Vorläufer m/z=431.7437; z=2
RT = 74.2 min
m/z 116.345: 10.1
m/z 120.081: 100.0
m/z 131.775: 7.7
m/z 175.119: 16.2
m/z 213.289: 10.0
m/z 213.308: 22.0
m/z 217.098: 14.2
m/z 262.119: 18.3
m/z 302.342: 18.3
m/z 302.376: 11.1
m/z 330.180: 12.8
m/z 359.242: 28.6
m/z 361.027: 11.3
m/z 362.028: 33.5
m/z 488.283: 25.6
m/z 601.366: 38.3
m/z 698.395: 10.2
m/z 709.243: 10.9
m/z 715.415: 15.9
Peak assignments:
m/z 175.119: y1+
m/z 359.242: y3+
m/z 488.283: y4+
m/z 601.366: y5+
m/z 715.415: y6+
m/z 262.119: b2+
m/z 698.395: y6-NH3+
m/z 120.081: imm F
Proposed peptide: FNIEALR (firm)
Mods: none
Chemical formula: C39H63N11O11
Monoisotopic mass: 861.4709 Da
Precursor error: +2.3 ppm
Backbone bonds with an ion: 5 of 6
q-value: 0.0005
Protein match: Nucleoporin NUP170 (NUP170, P38181)
Organism: Saccharomyces cerevisiae
Measured neutral mass: 861.473 Da

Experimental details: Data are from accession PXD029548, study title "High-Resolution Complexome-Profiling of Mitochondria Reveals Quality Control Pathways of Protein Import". Source organism: Saccharomyces cerevisiae. Experimental condition: material: isolated mitochondria; extract: digitonin-solubilised protein complexes, blue native gel slice; fraction: gel slice 113. Enzyme: trypsin. MS instrument: Orbitrap Exploris 480.